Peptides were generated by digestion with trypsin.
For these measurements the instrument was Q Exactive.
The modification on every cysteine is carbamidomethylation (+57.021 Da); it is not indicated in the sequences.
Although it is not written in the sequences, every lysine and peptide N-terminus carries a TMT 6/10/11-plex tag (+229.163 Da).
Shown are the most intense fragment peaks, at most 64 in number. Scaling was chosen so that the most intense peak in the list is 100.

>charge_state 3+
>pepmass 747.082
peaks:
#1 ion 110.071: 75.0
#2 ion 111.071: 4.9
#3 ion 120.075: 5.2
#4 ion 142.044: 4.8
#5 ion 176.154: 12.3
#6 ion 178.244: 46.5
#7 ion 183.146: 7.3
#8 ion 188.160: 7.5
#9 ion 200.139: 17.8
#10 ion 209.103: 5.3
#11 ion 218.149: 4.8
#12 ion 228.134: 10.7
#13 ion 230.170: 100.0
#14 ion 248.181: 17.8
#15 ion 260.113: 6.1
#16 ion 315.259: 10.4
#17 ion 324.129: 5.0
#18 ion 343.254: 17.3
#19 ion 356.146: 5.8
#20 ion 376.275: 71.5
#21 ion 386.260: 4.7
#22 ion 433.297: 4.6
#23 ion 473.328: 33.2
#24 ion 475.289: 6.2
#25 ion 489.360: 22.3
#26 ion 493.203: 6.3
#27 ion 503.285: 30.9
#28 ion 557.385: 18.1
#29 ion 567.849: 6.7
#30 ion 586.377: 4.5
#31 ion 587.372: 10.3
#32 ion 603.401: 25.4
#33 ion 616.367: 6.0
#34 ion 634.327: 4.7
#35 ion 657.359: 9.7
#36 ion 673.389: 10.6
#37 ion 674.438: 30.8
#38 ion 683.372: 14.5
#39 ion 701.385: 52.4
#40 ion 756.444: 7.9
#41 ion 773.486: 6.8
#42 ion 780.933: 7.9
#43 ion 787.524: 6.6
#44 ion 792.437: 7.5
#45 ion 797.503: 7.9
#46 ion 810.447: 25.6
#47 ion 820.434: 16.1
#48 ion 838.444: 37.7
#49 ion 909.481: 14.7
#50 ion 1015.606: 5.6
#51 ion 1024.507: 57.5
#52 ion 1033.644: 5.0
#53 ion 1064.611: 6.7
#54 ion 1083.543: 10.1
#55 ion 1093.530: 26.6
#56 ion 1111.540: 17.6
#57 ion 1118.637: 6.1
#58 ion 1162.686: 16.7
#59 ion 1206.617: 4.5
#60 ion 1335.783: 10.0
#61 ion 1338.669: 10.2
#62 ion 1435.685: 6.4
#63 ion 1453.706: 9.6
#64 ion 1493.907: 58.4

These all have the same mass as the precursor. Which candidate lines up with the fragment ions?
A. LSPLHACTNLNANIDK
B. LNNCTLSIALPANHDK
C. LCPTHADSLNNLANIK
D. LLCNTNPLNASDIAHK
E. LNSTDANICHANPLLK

Choice C, LCPTHADSLNNLANIK. The b and y ions that match come to 2 for A, 2 for B, 14 for C, 3 for D and 3 for E.

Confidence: confident, 99%
Ions assigned: y1 (376.275), y2 (489.360), y3 (603.401), y4 (674.438), y5 (787.524), y7 (1015.606), b1 (343.254), b2 (503.285), b4 (701.385), b5 (838.444), b6 (909.481), b7 (1024.507), b8 (1111.540), b10 (1338.669), y3-NH3 (586.377), b4-H2O (683.372), b5-H2O (820.434), b8-H2O (1093.530), b9-H2O (1206.617), b11-NH3 (1435.685), a1 (315.259), a2 (475.289), a4 (673.389), a5 (810.447), a8 (1083.543), internal LN-CO (200.139), internal HA (209.103), internal LN (228.134), internal HAD (324.129), H immonium (110.071), whole tag (230.170)